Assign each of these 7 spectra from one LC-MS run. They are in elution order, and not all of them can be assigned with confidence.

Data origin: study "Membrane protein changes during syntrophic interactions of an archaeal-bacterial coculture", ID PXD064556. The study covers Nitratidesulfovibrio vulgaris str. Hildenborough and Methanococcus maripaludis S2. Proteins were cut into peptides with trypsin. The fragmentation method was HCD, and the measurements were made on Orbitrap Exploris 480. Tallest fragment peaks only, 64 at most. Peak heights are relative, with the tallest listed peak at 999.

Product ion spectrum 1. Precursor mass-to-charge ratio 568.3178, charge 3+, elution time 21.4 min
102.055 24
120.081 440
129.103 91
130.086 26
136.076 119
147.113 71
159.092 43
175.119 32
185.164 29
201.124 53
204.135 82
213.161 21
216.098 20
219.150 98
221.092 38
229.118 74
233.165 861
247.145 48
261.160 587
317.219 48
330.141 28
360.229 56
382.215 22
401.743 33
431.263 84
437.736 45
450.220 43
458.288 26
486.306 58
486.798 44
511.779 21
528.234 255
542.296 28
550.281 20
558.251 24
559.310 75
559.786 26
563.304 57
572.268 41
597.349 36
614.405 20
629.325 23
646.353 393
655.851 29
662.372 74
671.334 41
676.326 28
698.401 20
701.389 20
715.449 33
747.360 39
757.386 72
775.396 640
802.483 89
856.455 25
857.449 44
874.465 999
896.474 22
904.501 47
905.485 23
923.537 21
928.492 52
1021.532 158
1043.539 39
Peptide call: VRGGINTTEIVISSEK (90%)
Protein match: 2-oxoglutarate synthase subunit KorA (MMP0306, Q6M0G5)
Fragment matches:
Imm-E 102.06
b2-NH3++ 120.08
y1-H2O 129.10
y1-NH3 130.09
y1 147.11
y4 450.22
y5 563.30
b6 597.35
y6 662.37
b7 698.40
y8 904.50
b9 928.49
Likely also present: LFVESQNLGK (2+, m/z 567.81): y2 204.14, b2 261.16, y3 317.22, b3 360.23, y4 431.26, y6 646.35, y7 775.40, y8 874.47, y9 1021.53

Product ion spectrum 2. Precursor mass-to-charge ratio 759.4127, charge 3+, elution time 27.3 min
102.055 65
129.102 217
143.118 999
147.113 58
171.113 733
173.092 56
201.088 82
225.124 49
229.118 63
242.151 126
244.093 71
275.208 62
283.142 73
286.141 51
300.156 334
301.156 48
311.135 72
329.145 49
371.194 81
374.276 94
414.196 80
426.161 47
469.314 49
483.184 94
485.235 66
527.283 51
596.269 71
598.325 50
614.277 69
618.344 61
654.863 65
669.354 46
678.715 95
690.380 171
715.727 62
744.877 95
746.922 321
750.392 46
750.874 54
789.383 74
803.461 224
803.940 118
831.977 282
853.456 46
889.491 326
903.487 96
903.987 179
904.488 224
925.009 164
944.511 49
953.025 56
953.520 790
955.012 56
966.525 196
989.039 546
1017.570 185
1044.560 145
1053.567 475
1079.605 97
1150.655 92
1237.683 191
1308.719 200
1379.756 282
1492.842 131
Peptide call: AVEAGADGLIAASAIYGKEDVKK (99%)
Protein match: Ribulose-phosphate 3-epimerase (rpe, Q6LY77)
Fragment matches:
Imm-E 102.06
y1-H2O 129.10
a2 143.12
y1 147.11
b2 171.11
internal EA-CO 173.09
internal EA 201.09
internal VE 229.12
internal GAD 244.09
y2 275.21
internal DGL 286.14
b3 300.16
internal EAGA 329.15
b4 371.19
y3 374.28
b7-H2O 596.27
b7 614.28
y5 618.34
y12++ 654.86
y13++ 690.38
y14++ 746.92
y7 803.46
y16++ 831.98
y17++ 889.49
y18++ 925.01
y19-H2O++ 944.51
y19++ 953.52
y8 966.53
y20++ 989.04
y21-H2O++ 1044.56
y21++ 1053.57
y9 1079.61
y10 1150.66
y11 1237.68
y12 1308.72
y13 1379.76
y14 1492.84

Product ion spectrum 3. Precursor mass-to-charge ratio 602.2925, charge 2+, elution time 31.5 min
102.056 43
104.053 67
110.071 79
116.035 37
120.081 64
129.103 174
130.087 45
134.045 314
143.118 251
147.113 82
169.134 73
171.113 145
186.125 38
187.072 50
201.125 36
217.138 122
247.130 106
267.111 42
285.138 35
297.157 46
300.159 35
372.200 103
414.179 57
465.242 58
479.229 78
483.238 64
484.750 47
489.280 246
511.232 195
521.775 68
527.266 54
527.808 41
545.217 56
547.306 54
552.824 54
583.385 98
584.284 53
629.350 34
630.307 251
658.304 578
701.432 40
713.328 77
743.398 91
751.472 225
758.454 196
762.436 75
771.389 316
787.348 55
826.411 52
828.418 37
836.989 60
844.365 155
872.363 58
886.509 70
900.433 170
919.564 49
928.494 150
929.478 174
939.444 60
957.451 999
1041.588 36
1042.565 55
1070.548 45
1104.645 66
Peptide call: LMEHFIEGID (99%)
Protein match: Acyl-CoA thioester hydrolase (MMP0567, Q6LZQ7)
Fragment matches:
Imm-E 102.06
Imm-M 104.05
Imm-H 110.07
y1-H2O 116.04
Imm-F 120.08
y1 134.05
internal GI-CO 143.12
internal GI 171.11
internal EG 187.07
a2 217.14
y2 247.13
internal EH 267.11
internal HF 285.14
internal IEG 300.16
internal EHF 414.18
b8++ 479.23
a4 483.24
b4 511.23
internal EHFI 527.27
internal MEHF 545.22
a5 630.31
b5 658.30
a6 743.40
b6 771.39
b7 900.43
b8-H2O 939.44
b8 957.45
b9 1070.55
Likely also present: KLDILPAPAQGVIGVASR (3+, m/z 602.36): y5 489.28, b5 583.39, y7 701.43, b7 751.47, y8 758.45, y9 886.51, b9 919.56, b11 1104.65

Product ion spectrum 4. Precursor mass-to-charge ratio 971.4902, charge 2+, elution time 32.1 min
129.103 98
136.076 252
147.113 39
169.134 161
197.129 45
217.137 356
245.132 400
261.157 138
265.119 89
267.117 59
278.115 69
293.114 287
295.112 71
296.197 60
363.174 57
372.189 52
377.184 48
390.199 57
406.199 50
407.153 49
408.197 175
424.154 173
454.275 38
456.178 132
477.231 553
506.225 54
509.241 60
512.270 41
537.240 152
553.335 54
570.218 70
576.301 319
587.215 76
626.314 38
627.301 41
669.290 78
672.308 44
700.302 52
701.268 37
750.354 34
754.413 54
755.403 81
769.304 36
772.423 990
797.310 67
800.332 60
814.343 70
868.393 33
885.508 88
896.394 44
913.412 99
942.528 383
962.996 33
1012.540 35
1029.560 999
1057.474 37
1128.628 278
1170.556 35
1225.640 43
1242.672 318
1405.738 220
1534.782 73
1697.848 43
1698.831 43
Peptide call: IMYEYNVSGLPVVSENK (99%)
Protein match: Inosine-5'-monophosphate dehydrogenase (guaB, Q6M0Y5)
Fragment matches:
y1-H2O 129.10
Imm-Y 136.08
y1 147.11
internal PV-CO 169.13
internal PV 197.13
a2 217.14
b2 245.13
y2 261.16
internal YE-CO 265.12
internal MY-CO 267.12
internal YN 278.12
internal YE 293.11
internal MY 295.11
internal PVV 296.20
y3-H2O 372.19
internal YNV 377.18
y3 390.20
b3 408.20
internal MYE 424.15
internal YEY 456.18
y4 477.23
internal EYNV 506.23
a4 509.24
internal PVVSE 512.27
b4 537.24
internal YEYN 570.22
y5 576.30
internal MYEY 587.22
internal PVVSEN 626.31
a5 672.31
b5 700.30
y7-H2O 754.41
y7-NH3 755.40
y7 772.42
b6 814.34
y8 885.51
b7-NH3 896.39
b7 913.41
y9 942.53
y10-NH3 1012.54
y10 1029.56
b9 1057.47
y11 1128.63
b10 1170.56
y12-NH3 1225.64
y12 1242.67
y13 1405.74
y14 1534.78
y15 1697.85

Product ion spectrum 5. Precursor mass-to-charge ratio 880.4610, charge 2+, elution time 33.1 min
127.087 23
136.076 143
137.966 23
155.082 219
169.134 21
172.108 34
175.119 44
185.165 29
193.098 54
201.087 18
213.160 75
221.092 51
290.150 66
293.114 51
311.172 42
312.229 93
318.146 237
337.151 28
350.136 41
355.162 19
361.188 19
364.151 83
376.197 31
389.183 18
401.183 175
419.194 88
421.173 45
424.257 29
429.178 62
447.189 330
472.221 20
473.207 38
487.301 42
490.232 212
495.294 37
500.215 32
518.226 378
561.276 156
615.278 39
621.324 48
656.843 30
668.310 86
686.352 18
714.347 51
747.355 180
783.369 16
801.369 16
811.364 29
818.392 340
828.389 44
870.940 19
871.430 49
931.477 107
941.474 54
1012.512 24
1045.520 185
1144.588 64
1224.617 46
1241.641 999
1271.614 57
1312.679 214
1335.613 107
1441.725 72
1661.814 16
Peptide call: LVVIPEEM(+15.99)SILESER (45%); alternatively IVVIPEEM(+15.99)SILESER (45%)
These differ only by I and L, which have the same mass.
Fragment matches (first sequence):
y1 175.12
a2 185.17
b2 213.16
b3 312.23
y11++ 668.31
y9-CH4SO 1045.52
y11-CH4SO 1271.61
y11 1335.61

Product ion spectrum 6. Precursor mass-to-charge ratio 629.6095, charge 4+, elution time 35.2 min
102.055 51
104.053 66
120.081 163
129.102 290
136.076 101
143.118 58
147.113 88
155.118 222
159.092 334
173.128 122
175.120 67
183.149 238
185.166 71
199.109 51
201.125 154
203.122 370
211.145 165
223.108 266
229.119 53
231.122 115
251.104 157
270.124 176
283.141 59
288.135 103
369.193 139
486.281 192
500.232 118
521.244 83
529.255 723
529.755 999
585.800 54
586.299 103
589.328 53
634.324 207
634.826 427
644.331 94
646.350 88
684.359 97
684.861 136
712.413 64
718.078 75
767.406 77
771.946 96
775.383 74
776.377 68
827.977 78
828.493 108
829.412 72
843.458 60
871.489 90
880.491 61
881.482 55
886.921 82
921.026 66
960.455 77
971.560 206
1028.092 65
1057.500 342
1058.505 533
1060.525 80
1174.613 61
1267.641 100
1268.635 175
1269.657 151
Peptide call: SYIPTLVIVNKIDLADEENLKK (90%)
Protein match: GTP1/OBG family:ATP/GTP-binding site motif A (P-loop):TGS domain:Small GTP-binding protein domain (MMP1443, Q6LXA9)
Fragment matches:
Imm-E 102.06
y1-H2O 129.10
Imm-Y 136.08
y1 147.11
a2 223.11
b2 251.10
y19+++ 718.08
y15++ 871.49
y16++ 921.03
y18++ 1028.09
y11-H2O 1269.66
Likely also present: VMWTVPLPGQMGFHQR (3+, m/z 628.65): y1 175.12, y5 644.33, y8 960.46, y9 1057.50, y11 1267.64

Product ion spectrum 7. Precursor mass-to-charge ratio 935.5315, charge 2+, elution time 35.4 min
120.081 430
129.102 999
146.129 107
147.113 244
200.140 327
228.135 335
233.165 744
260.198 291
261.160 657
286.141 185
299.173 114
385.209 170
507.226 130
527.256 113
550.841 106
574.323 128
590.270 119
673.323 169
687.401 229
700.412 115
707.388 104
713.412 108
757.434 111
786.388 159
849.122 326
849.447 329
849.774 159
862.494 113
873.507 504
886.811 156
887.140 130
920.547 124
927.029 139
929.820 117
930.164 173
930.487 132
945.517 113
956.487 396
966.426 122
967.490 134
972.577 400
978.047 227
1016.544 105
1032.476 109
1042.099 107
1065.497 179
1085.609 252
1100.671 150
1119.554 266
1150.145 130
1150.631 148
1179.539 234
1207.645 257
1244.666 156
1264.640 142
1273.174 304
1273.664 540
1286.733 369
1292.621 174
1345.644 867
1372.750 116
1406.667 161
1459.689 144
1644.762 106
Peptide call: GLDVLKDIAHKLYGEAK (90%)
Protein match: Putative arsenical pump-driving ATPase (arsA, Q6M0V5)
Fragment matches:
y1-H2O 129.10
y1 147.11
y2-H2O 200.14
b3 286.14
b4 385.21
y8 945.52
y11 1244.67
y12 1372.75
Likely also present: FLMDESKDVNINIGEKVSVLNAEIK (3+, m/z 935.83): y2 260.20, b2 261.16, b4 507.23, y5 574.32, y6 687.40, y8 873.51, b8 966.43, y9 972.58, b9 1065.50, y10 1100.67, b10 1179.54, y12 1286.73, b11 1292.62, b12 1406.67